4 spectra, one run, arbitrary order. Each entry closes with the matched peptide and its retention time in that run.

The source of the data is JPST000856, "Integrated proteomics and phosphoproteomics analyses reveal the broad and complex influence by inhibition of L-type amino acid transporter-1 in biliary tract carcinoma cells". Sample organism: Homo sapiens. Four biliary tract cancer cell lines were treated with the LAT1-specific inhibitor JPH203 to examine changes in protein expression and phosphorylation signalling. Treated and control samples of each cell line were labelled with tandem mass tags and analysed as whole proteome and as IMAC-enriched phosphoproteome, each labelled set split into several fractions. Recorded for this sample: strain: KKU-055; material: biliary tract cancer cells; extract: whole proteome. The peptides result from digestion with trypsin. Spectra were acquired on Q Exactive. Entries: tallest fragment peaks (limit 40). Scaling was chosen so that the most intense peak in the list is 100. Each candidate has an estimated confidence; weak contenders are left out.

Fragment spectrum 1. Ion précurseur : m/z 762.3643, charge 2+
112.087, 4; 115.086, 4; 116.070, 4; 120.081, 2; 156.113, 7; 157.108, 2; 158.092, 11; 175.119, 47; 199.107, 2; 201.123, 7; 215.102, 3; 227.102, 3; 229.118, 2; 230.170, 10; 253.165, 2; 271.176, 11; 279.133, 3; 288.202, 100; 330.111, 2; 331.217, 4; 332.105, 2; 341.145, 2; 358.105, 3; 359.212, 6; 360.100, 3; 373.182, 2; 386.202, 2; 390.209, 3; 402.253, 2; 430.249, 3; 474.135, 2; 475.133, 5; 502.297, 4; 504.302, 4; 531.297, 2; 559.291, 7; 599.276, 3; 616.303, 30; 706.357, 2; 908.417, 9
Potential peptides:
#1 [+229.1629]-EAEFSDPENTR | 0.99
Fragment assignments: y1 (175.119), y3 (390.209), y5 (616.303), b1 (359.212), b2 (430.249), b3 (559.291), b4 (706.357), b6 (908.417), y1-H2O (157.108), y1-NH3 (158.092), y3-NH3 (373.182), y5-NH3 (599.276), a1 (331.217), a2 (402.253), a3 (531.297), internal-PE-CO (199.107), internal-PE (227.102), internal-PEN (341.145), immonium R-NH3 (112.087), immonium F (120.081), intact tag (230.170)
Recorded at 66.7 min

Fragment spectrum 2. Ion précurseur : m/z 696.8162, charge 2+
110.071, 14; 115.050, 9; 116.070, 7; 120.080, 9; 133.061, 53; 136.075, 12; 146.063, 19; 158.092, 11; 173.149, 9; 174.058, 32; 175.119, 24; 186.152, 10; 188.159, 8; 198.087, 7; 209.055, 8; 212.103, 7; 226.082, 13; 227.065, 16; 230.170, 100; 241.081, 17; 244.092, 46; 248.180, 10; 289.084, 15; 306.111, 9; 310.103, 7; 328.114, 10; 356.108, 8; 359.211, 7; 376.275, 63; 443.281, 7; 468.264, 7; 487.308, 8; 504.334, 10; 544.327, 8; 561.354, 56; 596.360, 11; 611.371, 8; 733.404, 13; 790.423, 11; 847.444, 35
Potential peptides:
#1 [+42.0106]-MDQEGGGDGQK[+229.1629] | 0.99
Fragment assignments: y1 (376.275), y2 (504.334), y3 (561.354), y5 (733.404), y6 (790.423), y7 (847.444), b1 (174.058), b2 (289.084), y2-NH3 (487.308), y3-NH3 (544.327), a1 (146.063), internal-EGG-H2O (226.082), internal-EGG (244.092), intact tag (230.170)
Recorded at 53.9 min

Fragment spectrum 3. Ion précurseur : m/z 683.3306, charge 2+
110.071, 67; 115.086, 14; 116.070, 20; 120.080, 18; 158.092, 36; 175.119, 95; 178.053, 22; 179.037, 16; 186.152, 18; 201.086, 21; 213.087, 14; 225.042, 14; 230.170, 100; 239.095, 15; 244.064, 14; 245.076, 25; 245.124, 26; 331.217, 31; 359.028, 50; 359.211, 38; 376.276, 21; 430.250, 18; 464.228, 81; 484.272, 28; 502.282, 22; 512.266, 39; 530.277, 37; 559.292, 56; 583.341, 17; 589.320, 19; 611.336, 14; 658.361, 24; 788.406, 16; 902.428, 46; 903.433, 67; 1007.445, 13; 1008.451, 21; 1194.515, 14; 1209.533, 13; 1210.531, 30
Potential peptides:
#1 [+229.1629]-EAEVEDMASR | 0.99
Fragment assignments: y1 (175.119), y4 (464.228), y9 (1007.445), b1 (359.211), b2 (430.250), b3 (559.292), b4 (658.361), b6 (902.428), y1-NH3 (158.092), y2-NH3 (245.124), a1 (331.217), intact tag (230.170)
Recorded at 70.2 min

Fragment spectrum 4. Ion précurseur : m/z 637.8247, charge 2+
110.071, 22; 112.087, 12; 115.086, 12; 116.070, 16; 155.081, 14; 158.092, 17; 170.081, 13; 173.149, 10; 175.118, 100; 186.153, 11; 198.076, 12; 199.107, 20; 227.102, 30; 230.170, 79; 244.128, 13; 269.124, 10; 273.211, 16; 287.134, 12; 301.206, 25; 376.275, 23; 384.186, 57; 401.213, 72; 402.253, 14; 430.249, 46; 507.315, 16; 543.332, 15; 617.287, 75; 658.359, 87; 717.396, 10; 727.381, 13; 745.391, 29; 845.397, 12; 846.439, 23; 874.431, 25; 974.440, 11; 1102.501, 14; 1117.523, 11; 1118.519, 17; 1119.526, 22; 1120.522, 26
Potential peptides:
#1 [+229.1629]-AELDSEPER | 0.99
Fragment assignments: y1 (175.118), y3 (401.213), y5 (617.287), y7 (845.397), y8 (974.440), b1 (301.206), b2 (430.249), b3 (543.332), b4 (658.359), b5 (745.391), b6 (874.431), y1-NH3 (158.092), y2-NH3 (287.134), y3-NH3 (384.186), b5-H2O (727.381), a1 (273.211), a2 (402.253), a5 (717.396), a6 (846.439), internal-EP-CO (199.107), internal-EP (227.102), immonium R-NH3 (112.087), intact tag (230.170)
Recorded at 54.6 min